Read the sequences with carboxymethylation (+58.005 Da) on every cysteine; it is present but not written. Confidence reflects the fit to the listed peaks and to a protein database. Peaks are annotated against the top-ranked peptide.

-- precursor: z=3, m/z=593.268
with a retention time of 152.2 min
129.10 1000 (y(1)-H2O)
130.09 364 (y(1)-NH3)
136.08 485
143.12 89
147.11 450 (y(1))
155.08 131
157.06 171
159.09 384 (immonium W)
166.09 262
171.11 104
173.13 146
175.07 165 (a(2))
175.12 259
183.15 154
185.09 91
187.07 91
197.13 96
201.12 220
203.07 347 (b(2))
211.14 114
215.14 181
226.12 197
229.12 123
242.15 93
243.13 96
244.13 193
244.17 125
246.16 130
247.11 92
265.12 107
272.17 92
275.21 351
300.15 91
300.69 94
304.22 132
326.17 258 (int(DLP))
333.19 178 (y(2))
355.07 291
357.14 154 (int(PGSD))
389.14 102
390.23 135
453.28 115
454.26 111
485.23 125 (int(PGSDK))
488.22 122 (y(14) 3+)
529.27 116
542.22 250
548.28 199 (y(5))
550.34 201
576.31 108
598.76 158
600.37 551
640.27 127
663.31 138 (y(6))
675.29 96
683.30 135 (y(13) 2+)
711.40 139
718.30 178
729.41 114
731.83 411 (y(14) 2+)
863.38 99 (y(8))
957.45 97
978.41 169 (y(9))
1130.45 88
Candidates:
#1 SDLPGSDKDAEDGSAWK (confidence 99%)
Mods: none
Theoretical neutral mass: 1776.7802 Da
Cleavages seen: 9 of 16
Observed mass: 1776.782 Da
Residues the ladder does not order: S1-D2, G5-K8, A10-E11, G13-A15

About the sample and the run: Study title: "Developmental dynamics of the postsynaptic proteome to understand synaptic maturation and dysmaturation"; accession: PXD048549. Species in the dataset: Callithrix jacchus and Mus musculus. Recorded for this sample: health: normal; time: adult; extract: postsynaptic density fraction. The protein sample was treated with trypsin for digestion. Precursors were fragmented using HCD; instrument: Q Exactive HF-X.